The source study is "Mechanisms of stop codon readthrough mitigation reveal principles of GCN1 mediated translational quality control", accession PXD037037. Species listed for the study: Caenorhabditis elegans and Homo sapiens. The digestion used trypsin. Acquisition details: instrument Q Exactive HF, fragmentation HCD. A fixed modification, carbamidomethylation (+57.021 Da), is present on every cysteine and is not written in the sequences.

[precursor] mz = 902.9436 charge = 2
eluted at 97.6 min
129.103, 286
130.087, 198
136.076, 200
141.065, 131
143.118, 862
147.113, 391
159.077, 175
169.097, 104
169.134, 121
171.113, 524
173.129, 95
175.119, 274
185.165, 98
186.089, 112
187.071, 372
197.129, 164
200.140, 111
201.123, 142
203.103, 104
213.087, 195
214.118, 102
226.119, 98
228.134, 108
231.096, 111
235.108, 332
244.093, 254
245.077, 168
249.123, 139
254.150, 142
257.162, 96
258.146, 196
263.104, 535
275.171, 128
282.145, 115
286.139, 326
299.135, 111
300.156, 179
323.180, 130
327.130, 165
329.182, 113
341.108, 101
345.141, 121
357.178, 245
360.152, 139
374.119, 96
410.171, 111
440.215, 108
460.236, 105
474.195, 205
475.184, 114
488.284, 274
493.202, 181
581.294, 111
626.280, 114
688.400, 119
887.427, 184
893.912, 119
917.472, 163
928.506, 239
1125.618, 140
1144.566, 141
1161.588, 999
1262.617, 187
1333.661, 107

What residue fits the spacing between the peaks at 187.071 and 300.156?
Subtraction gives 113.085, which matches the residue mass of leucine or isoleucine (L/I) (113.084).

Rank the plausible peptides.
GEIGDATPFNDTVNVQK - 99%

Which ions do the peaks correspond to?
147.113	y1
275.171	y2
488.284	y4
688.400	y6
917.472	y8
1161.588	y10
581.294	y10^2
1333.661	y12
187.071	b2
300.156	b3
357.178	b4
129.103	y1-18
130.087	y1-17
257.162	y2-18
258.146	y2-17
1144.566	y10-17
282.145	b3-18
626.280	b7-18
159.077	a2
329.182	a4
244.093	internal GDA
286.139	internal IGD
345.141	internal GDAT
474.195	internal PFND